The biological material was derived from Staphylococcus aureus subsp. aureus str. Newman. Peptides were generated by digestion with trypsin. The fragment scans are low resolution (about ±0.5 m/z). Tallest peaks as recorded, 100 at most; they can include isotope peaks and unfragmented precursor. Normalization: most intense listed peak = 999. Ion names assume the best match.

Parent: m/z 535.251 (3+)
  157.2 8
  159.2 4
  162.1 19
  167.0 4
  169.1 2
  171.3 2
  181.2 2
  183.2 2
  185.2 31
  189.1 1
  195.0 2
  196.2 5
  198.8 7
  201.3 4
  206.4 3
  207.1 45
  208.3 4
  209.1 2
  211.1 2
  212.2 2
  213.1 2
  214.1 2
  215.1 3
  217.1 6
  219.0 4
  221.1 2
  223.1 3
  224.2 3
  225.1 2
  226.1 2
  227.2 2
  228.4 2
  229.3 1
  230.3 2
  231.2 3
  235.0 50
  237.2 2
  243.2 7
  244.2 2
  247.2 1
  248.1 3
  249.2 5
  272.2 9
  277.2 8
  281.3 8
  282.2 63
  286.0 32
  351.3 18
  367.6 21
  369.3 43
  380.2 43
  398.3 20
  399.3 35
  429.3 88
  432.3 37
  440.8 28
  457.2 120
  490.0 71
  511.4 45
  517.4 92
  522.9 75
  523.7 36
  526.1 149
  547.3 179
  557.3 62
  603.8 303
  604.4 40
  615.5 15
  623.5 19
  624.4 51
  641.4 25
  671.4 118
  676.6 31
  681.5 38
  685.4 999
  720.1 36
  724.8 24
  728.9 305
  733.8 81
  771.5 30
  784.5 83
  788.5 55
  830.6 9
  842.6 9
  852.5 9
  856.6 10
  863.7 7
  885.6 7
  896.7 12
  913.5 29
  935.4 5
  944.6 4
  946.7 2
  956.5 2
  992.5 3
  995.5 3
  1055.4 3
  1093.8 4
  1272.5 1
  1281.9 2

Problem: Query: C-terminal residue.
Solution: Arginine, R.

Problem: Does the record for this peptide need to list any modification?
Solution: Yes. Present: a heavy SILAC label on R13.

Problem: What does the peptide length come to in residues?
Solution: Residues: 13.

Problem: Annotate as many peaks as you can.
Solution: 685.4: y11^2+, 728.9: y12^2+, 603.8: y10^2+, 547.3: y9^2+, 457.2: y11^3+, 490.0: y8^2+, 235.0: b2, 207.1: a2, 511.4: b4, 380.2: b3-18, 432.3: y7^2+, 185.2: y1, 367.6: y6^2+

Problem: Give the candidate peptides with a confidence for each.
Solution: FSYIDDEANNHLR(+10)
Est. probability: 99%

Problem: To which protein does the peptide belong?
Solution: Oligopeptide ABC transporter, ATP-binding protein (oppF, A0A0H3KBU5), residues 271 to 283.